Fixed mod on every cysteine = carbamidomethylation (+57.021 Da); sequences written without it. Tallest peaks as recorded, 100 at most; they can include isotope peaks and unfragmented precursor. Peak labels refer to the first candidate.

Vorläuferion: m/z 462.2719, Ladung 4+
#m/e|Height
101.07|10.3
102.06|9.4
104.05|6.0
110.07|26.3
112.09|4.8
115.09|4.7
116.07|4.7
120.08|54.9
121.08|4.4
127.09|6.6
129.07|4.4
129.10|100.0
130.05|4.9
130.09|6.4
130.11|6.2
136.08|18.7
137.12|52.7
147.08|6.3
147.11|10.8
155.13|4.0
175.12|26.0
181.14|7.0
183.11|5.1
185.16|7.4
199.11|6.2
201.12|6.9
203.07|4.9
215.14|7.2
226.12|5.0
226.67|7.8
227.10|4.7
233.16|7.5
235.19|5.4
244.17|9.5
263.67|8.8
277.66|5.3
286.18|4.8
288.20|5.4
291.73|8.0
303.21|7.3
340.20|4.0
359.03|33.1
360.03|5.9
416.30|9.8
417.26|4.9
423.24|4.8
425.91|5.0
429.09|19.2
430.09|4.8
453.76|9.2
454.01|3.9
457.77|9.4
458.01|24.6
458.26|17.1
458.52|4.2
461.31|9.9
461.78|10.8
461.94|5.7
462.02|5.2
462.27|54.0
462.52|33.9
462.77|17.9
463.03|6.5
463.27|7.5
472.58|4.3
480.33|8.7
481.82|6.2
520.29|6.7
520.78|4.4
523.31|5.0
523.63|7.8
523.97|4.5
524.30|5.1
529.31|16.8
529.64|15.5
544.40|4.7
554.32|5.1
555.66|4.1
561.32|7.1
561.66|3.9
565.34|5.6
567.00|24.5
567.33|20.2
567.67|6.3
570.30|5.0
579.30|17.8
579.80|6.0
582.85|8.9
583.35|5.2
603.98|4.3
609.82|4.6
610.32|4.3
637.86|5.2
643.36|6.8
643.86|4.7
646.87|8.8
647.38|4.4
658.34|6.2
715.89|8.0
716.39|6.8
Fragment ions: y1+ +R (175.12), y2+ +K (303.21), y3+ +I (416.30), y4+ +K (544.40), y7++ +RYV (481.82), y9++ +SD (582.85), y10++ +Q (646.87), y12+++ +RH (529.31), y13+++ +I (567.00), b3+ +FIR (417.26), b4+ +H (554.32), b4++ (277.66), b8++ (520.78), b11++ +YVK (715.89), a2+ (233.16), parent-H2O++++ (457.77), parent-NH3++++ (458.01), imm. Q (101.07), imm. H (110.07), imm. R-NH3 (112.09), imm. F (120.08), imm. Y (136.08), imm. F isotope (121.08), parent-NH3++++ isotope (458.26), y12+++ isotope (529.64), y13+++ isotope (567.33), y13+++ 2nd isotope (567.67), y9++ isotope (583.35), y10++ isotope (647.38), b11++ isotope (716.39)
Best match: FIRHQSDRYVKIKR 0.99
Mods: none | Theoretical neutral mass: 1845.0486 Da | Precursor mass error: +5.4 ppm | Matched intensity: 35% | Bond coverage: 11 of 13 | Protein: Large ribosomal subunit protein eL32 (RPL32, P62910) | Protein positions: 20-33 | Protein's organism: Homo sapiens | Observed mass: 1845.058 Da | Order not shown by the fragments: S6-D7, Y9-V10

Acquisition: Sample source (organism): Homo sapiens. Conditions of this sample: material: cell lysate; method: SILAC, Q Exactive; silac pair: MCF-10A vs MCF-7. Proteolysis: trypsin. For these spectra the fragmentation method was HCD.